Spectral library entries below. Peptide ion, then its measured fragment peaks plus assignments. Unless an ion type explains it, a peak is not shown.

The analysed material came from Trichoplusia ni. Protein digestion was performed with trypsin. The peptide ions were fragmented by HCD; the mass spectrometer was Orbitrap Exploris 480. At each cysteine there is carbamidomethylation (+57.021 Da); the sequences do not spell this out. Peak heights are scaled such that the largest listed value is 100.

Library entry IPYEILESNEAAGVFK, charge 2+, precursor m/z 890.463
[1570.801,25] "y14 13C"
[1569.797,16] "y14"
[1406.726,29] "y13"
[1188.587,8] "b10"
[1164.595,63] "y11"
[1147.568,6] "y11-NH3"
[1146.590,9] "y11-H2O"
[1051.512,62] "y10"
[922.469,36] "y9"
[858.465,7] "b7"
[835.441,11] "y8"
[834.424,7] "y15++ 13C"
[833.927,6] "y15++"
[745.385,10] "internal PYEILE"
[721.394,11] "y7"
[616.338,33] "b5"
[592.351,16] "y6"
[588.344,15] "a5"
[521.311,21] "y5"
[503.254,80] "b4"
[475.259,21] "a4"
[450.274,23] "y4"
[390.168,100] "internal PYE"
[374.211,13] "b3"
[294.183,39] "y2"
[293.116,17] "internal YE"
[276.173,5] "y2-H2O"
[265.120,7] "internal YE-CO"
[261.125,37] "internal PY"
[243.135,4] "internal EI"
[233.130,48] "internal PY-CO"
[228.135,4] "internal AGV"
[215.141,4] "internal EI-CO"
[211.145,37] "b2"
[183.151,28] "a2"
[147.114,15] "y1"
[136.077,31] "imm Y"
[130.087,6] "y1-NH3"
[129.103,17] "y1-H2O"
[120.082,15] "imm F"
Est. probability: 0.99

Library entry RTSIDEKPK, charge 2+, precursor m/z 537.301
[830.442,84] "b7"
[813.415,10] "b7-NH3"
[702.348,22] "b6"
[674.352,6] "a6"
[573.303,53] "b5"
[556.279,4] "b5-NH3"
[528.794,11] "p-NH3++"
[528.299,17] "p-H2O++"
[501.309,9] "y4"
[464.250,13] "b8++"
[458.276,3] "b4"
[372.263,5] "y3"
[244.167,100] "y2"
[227.141,3] "y2-NH3"
[226.156,26] "y2-H2O"
[147.114,13] "y1"
[130.088,2] "y1-NH3"
[129.103,39] "y1-H2O"
Est. probability: 0.99

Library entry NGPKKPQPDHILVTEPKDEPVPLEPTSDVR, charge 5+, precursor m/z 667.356
[1160.623,8] "b21++"
[1099.580,4] "b10"
[1062.564,5] "b19++"
[1054.581,4] "y28+++"
[1013.535,14] "y9"
[962.507,4] "b9"
[917.477,5] "y8 13C"
[916.476,4] "y8"
[876.486,21] "b16++"
[828.453,27] "b15++ 13C"
[827.949,18] "b15++"
[819.448,7] "b15-NH3++"
[818.950,6] "b15-H2O++"
[803.397,21] "y7"
[785.388,8] "y7-H2O"
[774.086,26] "b21+++"
[763.431,8] "b14++"
[754.924,5] "b14-NH3++"
[741.064,14] "b20+++"
[712.911,15] "b13++"
[708.711,15] "b19+++"
[674.351,100] "y6"
[665.700,6] "b18+++"
[663.375,21] "b12++"
[656.339,9] "y6-H2O"
[606.832,24] "b11++"
[598.320,6] "b11-NH3++"
[577.299,11] "y5"
[552.311,5] "b15+++"
[550.287,16] "b10++"
[541.776,6] "b10-NH3++"
[509.290,6] "b14+++"
[507.270,11] "y9++"
[476.252,9] "y4"
[470.226,5] "internal EPKD"
[401.169,5] "internal PTSD"
[389.216,4] "y3"
[340.189,25] "internal PLE"
[337.679,31] "y6++"
[274.189,42] "y2"
[226.157,7] "internal PK"
[226.121,3] "internal PQ"
[211.145,24] "internal PL"
[183.150,27] "internal PL-CO"
[175.120,7] "y1"
Est. probability: 0.99